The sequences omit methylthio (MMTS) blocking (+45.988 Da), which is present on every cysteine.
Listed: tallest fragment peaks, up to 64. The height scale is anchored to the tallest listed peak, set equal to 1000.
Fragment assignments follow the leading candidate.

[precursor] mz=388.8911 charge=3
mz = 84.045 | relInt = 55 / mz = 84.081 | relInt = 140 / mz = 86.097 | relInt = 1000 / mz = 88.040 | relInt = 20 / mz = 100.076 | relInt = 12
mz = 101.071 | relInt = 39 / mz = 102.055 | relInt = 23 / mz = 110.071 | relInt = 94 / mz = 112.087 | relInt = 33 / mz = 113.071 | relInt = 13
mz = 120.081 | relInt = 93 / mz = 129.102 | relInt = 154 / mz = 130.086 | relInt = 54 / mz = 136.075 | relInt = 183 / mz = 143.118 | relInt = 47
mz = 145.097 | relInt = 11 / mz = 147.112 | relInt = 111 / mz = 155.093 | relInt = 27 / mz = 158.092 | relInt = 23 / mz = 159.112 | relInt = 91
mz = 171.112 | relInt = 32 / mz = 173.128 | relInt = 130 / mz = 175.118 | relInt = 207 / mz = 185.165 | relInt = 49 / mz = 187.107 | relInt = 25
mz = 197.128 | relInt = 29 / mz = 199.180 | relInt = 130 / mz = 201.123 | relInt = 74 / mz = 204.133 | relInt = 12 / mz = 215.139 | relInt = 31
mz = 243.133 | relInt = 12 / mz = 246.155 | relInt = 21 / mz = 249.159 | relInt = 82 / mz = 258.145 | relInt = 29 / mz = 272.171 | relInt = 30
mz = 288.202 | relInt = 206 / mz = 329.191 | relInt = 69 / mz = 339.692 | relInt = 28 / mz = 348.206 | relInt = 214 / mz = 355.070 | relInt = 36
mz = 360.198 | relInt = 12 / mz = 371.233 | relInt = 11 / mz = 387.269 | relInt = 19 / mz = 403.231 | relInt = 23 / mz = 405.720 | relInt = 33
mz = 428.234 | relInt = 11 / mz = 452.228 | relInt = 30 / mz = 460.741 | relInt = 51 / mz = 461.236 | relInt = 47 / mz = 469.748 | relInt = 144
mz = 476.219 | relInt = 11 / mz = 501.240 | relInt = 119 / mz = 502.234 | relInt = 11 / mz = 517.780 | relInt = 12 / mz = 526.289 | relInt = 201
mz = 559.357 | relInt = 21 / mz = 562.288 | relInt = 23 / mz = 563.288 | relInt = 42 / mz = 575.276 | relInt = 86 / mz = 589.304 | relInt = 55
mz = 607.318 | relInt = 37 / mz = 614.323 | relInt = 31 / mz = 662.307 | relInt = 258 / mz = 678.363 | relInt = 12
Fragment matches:
mz,ion
84.045,imm. Q-NH3
86.097,imm. L/I
88.040,imm. D
101.071,imm. Q
110.071,imm. H
112.087,imm. R-NH3
158.092,y1-NH3
175.118,y1
199.180,a2
339.692,y5-NH3^2
348.206,y5^2
405.720,y6^2
428.234,y3-NH3
460.741,y7-H2O^2
461.236,y7-NH3^2
469.748,y7^2
517.780,y8-NH3^2
526.289,y8^2
589.304,b5-H2O
607.318,b5
Peptide matches:
* LLQDHINRR, very strong, 99%
Modified residues: none | Monoisotopic mass: 1163.6523 Da | Backbone bonds with an ion: 6 of 8 | Protein: Protein translocation protein SEC63 (SEC63, P14906) | Protein positions: 305-313 | Protein's organism: Saccharomyces cerevisiae | Precursor neutral mass: 1163.651 Da | Residues the ladder does not order: I6-R8
Probably co-isolated: ISGDDIR (2+), giving b2 201.123, b3 258.145, y2 288.202, y3 403.231, y5 575.276, y6 662.307

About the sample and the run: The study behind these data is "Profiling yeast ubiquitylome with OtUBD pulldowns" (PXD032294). The sample was obtained from Saccharomyces cerevisiae. Yeast grown in YPD to mid-log phase and lysed by cryogrinding with NEM. Lysate was native or urea-denatured, then pulled down with OtUBD or control resin and eluted with glycine pH 2.5. Proteins were MMTS-alkylated, trypsin-digested and analysed by LC-MS/MS on a Q Exactive. Sample details: material: whole cell lysate, affinity pulldown eluate; medium: YPD; time: mid-exponential phase. The peptides come from proteins digested with trypsin. The instrument was Q Exactive.